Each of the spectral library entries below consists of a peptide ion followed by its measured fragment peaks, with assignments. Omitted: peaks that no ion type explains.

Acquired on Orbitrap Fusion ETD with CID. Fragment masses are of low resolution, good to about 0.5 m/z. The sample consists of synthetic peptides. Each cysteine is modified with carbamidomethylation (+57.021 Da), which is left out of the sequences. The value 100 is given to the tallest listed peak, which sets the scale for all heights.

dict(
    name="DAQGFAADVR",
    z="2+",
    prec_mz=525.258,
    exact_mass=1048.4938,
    data=[
    (175.2,7,"y1"),
    (187.1,8,"b2"),
    (274.2,43,"y2"),
    (315.2,18,"b3"),
    (372.1,19,"b4"),
    (389.2,23,"y3"),
    (423.4,20,"y8-18^2"),
    (432.2,66,"y8^2"),
    (460.3,37,"y4"),
    (461.3,8,"y4 iso1"),
    (501.2,14,"b5-18"),
    (502.2,17,"b5-17"),
    (503.4,7,"b5-17 iso1"),
    (516.1,80,"p-18^2"),
    (531.3,15,"y5"),
    (590.3,24,"b6"),
    (661.3,15,"b7"),
    (678.4,29,"y6"),
    (679.4,8,"y6 iso1"),
    (735.4,100,"y7"),
    (736.4,20,"y7 iso1"),
    (776.3,14,"b8"),
    (875.4,8,"b9")
]
)
Chance of being right: 99%